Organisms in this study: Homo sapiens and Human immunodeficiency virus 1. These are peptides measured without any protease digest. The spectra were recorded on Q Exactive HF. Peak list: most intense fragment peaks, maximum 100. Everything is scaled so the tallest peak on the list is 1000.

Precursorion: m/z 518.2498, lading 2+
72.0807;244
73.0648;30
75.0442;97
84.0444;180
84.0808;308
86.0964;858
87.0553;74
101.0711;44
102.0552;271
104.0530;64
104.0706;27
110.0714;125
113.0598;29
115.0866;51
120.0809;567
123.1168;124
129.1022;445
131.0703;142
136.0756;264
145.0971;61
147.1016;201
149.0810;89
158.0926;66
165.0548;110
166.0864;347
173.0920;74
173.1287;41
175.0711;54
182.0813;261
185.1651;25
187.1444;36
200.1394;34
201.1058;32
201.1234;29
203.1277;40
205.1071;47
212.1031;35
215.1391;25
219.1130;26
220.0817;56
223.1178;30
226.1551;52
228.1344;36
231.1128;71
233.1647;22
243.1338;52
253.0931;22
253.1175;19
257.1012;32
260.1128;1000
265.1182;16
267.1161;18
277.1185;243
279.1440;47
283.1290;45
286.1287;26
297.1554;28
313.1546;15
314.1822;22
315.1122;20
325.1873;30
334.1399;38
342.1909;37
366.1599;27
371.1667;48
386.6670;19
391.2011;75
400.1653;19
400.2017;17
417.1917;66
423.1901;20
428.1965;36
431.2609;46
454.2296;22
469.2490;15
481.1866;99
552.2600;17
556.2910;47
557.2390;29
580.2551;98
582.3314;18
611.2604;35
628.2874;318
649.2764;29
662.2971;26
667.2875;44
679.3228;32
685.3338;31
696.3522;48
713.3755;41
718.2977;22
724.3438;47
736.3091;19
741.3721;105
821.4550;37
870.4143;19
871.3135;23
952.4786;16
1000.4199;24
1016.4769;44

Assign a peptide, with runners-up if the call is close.
NAKCPNLEF
Estimated probability: 99%

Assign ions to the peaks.
Imm-E-H2O 84.04 | Imm-K-NH3 84.08 | Imm-L/I 86.10 | a1 87.06 | Imm-E 102.06 | Imm-F 120.08 | a2 158.09 | y1 166.09 | y2-H2O 277.12 | b3-NH3 297.16 | b3 314.18 | internal-CPN 315.11 | internal-PNL 325.19 | b4-NH3 400.17 | internal-AKCP 400.20 | b4 417.19 | internal-CPNL 428.20 | internal-PNLE 454.23 | b6-NH3 611.26 | b6 628.29 | a7 713.38 | b7-NH3 724.34 | b7 741.37 | b8 870.41

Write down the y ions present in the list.
y1.

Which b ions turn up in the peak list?
b3, b4, b6, b7 and b8.